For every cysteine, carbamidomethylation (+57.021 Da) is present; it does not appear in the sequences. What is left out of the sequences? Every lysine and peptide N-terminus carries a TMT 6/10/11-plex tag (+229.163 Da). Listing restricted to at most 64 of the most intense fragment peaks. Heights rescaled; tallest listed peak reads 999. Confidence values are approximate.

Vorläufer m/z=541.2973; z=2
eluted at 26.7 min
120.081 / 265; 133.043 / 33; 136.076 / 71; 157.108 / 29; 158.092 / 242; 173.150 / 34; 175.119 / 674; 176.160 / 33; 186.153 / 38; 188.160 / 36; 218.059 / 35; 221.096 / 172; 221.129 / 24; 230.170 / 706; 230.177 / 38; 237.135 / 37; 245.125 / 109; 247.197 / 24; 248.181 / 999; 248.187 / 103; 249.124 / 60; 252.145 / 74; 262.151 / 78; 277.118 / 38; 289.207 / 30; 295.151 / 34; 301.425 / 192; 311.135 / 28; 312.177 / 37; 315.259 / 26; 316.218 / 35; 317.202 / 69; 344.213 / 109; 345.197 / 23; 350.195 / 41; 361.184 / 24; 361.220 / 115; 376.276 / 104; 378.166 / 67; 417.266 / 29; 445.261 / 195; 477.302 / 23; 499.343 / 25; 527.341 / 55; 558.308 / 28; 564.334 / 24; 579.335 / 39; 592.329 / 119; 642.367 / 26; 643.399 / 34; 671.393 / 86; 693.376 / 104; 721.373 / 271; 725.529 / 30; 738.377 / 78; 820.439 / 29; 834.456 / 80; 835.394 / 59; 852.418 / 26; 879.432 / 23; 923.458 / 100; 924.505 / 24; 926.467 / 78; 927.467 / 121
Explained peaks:
175.119: y1
262.151: y2
361.220: y3
738.377: y6
344.213: b1
445.261: b2
592.329: b3
721.373: b4
820.439: b5
157.108: y1-H2O
158.092: y1-NH3
245.125: y2-NH3
361.184: y6-NH3++
316.218: a1
417.266: a2
564.334: a3
693.376: a4
378.166: int(TFE)
120.081: imm F
230.170: tag ion
Plausible peptides:
* NTFEVSR: almost certain
Mods: only the fixed ones; Calculated monoisotopic mass: 1080.5767 Da; Precursor mass error: +3.1 ppm; Share of listed intensity explained: 50%; Bonds covered: 6 of 6; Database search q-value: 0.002; Source protein: TBC1 domain family member 12 (Tbc1d12, Q6A039); Position in protein: 196-202; Residues the ladder does not order: none

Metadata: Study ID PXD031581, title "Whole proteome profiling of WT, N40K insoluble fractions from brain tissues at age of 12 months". Derived from Mus musculus. Experimental condition: run type: fraction series; material: hippocampus; time: 12 months of age; extract: RIPA-insoluble fraction (8 M urea, 2% SDS); tmt mix: wild type and N40K transgenic; fraction: 35. The peptides result from digestion with trypsin. For these measurements the instrument was Q Exactive HF and fragmentation was done by HCD.